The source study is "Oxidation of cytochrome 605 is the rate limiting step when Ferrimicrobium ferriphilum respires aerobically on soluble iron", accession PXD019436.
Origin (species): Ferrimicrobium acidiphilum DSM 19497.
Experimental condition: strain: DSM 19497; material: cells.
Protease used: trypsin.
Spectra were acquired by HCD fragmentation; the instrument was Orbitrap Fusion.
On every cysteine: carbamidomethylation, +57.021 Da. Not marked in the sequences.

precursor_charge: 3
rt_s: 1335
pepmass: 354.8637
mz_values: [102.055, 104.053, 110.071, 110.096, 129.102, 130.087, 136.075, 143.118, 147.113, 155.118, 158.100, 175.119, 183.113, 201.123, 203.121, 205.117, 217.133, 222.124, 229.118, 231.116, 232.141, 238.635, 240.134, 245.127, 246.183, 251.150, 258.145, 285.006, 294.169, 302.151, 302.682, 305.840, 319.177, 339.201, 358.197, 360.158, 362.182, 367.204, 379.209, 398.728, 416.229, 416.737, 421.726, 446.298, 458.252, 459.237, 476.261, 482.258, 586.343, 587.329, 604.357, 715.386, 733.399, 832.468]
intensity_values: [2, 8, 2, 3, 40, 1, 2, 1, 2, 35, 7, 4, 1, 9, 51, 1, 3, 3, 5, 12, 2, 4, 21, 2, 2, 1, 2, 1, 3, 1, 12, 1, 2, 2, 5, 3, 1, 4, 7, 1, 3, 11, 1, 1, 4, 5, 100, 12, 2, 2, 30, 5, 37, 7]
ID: VMVEKPFGR
P(correct): 0.99
Elemental formula: C48H79N13O12S
Monoisotopic mass: 1061.5692 Da
Error: +0.1 ppm
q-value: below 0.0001
Source protein: Glucose-6-phosphate 1-dehydrogenase (zwf1, A0A0D8FXE6)
Protein's organism: Ferrimicrobium acidiphilum
Neutral mass: 1061.569 Da
Fragment assignments: 175.12 -> y1; 232.14 -> y2; 379.21 -> y3; 476.26 -> y4; 238.64 -> y4²⁺; 604.36 -> y5; 302.68 -> y5²⁺; 733.40 -> y6; 367.20 -> y6²⁺; 832.47 -> y7; 416.74 -> y7²⁺; 482.26 -> y8²⁺; 231.12 -> b2; 416.23 -> b7²⁺; 362.18 -> y3-NH3; 458.25 -> y4-H2O; 459.24 -> y4-NH3; 715.39 -> y6-H2O; 358.20 -> y6-H2O²⁺; 203.12 -> a2; 201.12 -> internal-VE-CO; 217.13 -> internal-PF-CO; 229.12 -> internal-VE; 240.13 -> internal-EK-H2O; 245.13 -> internal-PF; 258.15 -> internal-EK; 302.15 -> internal-PFG; 360.16 -> internal-MVE; 102.06 -> Imm-E; 104.05 -> Imm-M